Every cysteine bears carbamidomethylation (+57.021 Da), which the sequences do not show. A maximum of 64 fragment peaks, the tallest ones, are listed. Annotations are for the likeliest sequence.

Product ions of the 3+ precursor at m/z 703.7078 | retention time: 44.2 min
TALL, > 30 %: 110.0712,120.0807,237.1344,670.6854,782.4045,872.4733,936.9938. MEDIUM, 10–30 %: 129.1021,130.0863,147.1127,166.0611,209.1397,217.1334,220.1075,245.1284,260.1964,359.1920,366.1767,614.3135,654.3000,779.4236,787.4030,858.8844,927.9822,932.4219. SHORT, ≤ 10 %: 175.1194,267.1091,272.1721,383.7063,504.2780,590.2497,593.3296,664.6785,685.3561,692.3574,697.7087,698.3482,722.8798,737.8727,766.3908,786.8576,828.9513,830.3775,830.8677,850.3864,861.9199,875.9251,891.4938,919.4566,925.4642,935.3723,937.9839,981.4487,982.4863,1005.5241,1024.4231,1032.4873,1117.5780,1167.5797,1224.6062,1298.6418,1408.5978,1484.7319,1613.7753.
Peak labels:
  110.0712 Imm-H
  120.0807 Imm-F
  129.1021 y1-H2O
  130.0863 y1-NH3
  147.1127 y1
  209.1397 a2
  237.1344 b2
  260.1964 y2
  267.1091 HE internal
  366.1767 b3
  593.3296 y5
  670.6854 y18³⁺
  697.7087 precursor-H2O³⁺
  722.8798 y13²⁺
  779.4236 y14²⁺
  787.4030 b15²⁺
  828.9513 y15²⁺
  872.4733 y16²⁺
  891.4938 y8
  925.4642 b17²⁺
  927.9822 y17-H2O²⁺
  936.9938 y17²⁺
  1005.5241 y18²⁺
  1117.5780 y10
Top candidate: VHESVIGRNPEGQLGFELK
Assignment confidence: 0.99
Alternative assignments: nothing close
Explained intensity: 58% | Neutral mass: 2108.102 Da | Order not shown by the fragments: G7-N9, P10-E11, G12-L14, F16-E17
Probable second peptide in the scan: FPFGSSCTGTFHPAPSAPDK/3 at m/z 703.32, with b2 245.1284, y3 359.1920, y6 614.3135, y8 782.4045, y9 919.4566, y11 1167.5797, y12 1224.6062

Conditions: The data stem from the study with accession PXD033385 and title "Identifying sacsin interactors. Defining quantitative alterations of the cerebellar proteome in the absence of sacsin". The study covers Homo sapiens and Mus musculus. The proteins had been digested by trypsin. Fragmentation was done with HCD.